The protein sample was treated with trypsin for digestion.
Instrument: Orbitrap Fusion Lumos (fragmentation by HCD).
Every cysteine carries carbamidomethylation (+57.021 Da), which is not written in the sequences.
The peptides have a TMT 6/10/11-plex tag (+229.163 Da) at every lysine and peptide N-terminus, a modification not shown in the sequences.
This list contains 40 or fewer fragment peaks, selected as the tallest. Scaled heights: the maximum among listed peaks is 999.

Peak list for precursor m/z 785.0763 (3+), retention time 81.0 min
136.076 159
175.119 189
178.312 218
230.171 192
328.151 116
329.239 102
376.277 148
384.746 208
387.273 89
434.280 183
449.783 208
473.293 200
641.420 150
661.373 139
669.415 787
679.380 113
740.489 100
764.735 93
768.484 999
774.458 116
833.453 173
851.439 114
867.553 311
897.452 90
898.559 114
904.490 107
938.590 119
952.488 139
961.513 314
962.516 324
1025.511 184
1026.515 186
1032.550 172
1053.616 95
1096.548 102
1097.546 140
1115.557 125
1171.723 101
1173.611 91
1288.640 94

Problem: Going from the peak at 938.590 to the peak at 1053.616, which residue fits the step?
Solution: It works out to 115.026, which fits aspartate (D) (residue mass 115.027).

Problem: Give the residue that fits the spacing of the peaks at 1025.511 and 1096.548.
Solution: The gap equals 71.037 and corresponds to alanine (A), which has a residue mass of 71.037.

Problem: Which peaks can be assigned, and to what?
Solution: immonium Y = 136.08, y1 = 175.12, tag ion = 230.17, b1 = 329.24, y3 = 387.27, b3 = 473.29, a5 = 641.42, y5-H2O = 661.37, b5 = 669.42, y5 = 679.38, a6 = 740.49, b6 = 768.48, y7-CH4SO = 833.45, b7 = 867.55, y7 = 897.45, y8-CH4SO = 904.49, b8 = 938.59, y9-CH4SO = 961.51, y9-CH4SO 13C = 962.52, y9 = 1025.51, y9 13C = 1026.52, y10-CH4SO = 1032.55, b9 = 1053.62, y10 = 1096.55, y10 13C = 1097.55

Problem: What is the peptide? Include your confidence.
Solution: VSGPVVVADGM[Oxidation]AGAAM[Oxidation]YELVR (near certain)

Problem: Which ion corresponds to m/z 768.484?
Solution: Ion b6 is the peak at m/z 768.484: the first 6 residues (VSGPVV), charge 1+.